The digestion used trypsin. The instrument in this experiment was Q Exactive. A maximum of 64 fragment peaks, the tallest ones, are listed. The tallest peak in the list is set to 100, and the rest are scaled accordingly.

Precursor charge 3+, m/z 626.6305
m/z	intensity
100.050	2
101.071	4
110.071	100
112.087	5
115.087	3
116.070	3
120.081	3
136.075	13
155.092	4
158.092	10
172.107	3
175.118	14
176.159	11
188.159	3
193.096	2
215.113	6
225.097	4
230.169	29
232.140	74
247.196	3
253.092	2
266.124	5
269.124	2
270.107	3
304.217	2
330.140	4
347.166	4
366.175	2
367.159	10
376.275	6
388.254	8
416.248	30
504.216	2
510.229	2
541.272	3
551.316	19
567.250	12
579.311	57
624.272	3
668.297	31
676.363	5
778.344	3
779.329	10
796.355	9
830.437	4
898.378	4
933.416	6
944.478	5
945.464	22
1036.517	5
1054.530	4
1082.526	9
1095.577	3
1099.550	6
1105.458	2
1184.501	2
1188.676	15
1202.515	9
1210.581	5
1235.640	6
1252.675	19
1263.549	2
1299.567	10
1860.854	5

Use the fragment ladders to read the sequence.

Precursor record: m/z 626.6305 | charge 3+ | neutral mass 1876.870 Da.

Take water plus a proton (19.018) as the start and read the y series from the C-terminus:
y1 175.118: +156.100 = R
y2 232.140: +57.022 = G
y3 347.166: +115.026 = D
y4 510.229: +163.063 = Y
y5 567.250: +57.021 = G
y6 668.297: +101.047 = T
y7 796.355: +128.058 = Q
y8 933.416: +137.061 = H
y10 1105.458: +172.042 = a gap that may be D + G (this step gives no order)
y11 1202.515: +97.057 = P
y12 1299.567: +97.052 = P
Step from the final y ion to the whole peptide (MH+): 578.31 = a gap that may be W + Y, after taking off the terminal +229.16 (this step gives no order)

In the b series, reading runs from the N-terminus and begins at a proton (1.007):
b1 416.248: +415.241 = W with the terminal +229.16
b2 579.311: +163.063 = Y
b3 676.363: +97.052 = P
b5 830.437: +154.074 = a gap that may be G + P (this step gives no order)
b6 945.464: +115.027 = possibly D
b7 1082.526: +137.062 = H
b8 1210.581: +128.055 = Q

Joining the ladders at b 830.437 and y 1105.458: 57.01 = G

These singly charged ions give only part of the sequence: [TMT6plex]-WYPPG(115.027 Da)HQTGYDGR.

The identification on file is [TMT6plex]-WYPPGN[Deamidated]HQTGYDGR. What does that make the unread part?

The gap of 115.027 is N[Deamidated], calculated 115.027.
Peptide mass: 1876.870 Da (calculated).

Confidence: 99%
Peaks accounted for:
m/z 175.118: y1
m/z 232.140: y2
m/z 347.166: y3
m/z 510.229: y4
m/z 567.250: y5
m/z 668.297: y6
m/z 796.355: y7
m/z 933.416: y8
m/z 1105.458: y10
m/z 1202.515: y11
m/z 1299.567: y12
m/z 416.248: b1
m/z 579.311: b2
m/z 676.363: b3
m/z 830.437: b5
m/z 945.464: b6
m/z 1082.526: b7
m/z 1210.581: b8
m/z 158.092: y1-NH3
m/z 215.113: y2-NH3
m/z 330.140: y3-NH3
m/z 778.344: y7-H2O
m/z 779.329: y7-NH3
m/z 1184.501: y11-H2O
m/z 388.254: a1
m/z 551.316: a2
m/z 1054.530: a7
m/z 225.097: internal N[Deamidated]H-CO
m/z 253.092: internal N[Deamidated]H
m/z 266.124: internal HQ
m/z 270.107: internal PGN[Deamidated]
m/z 367.159: internal PPGN[Deamidated]
m/z 504.216: internal PPGN[Deamidated]H
m/z 101.071: immonium Q
m/z 110.071: immonium H
m/z 112.087: immonium R-NH3
m/z 136.075: immonium Y
m/z 230.169: whole tag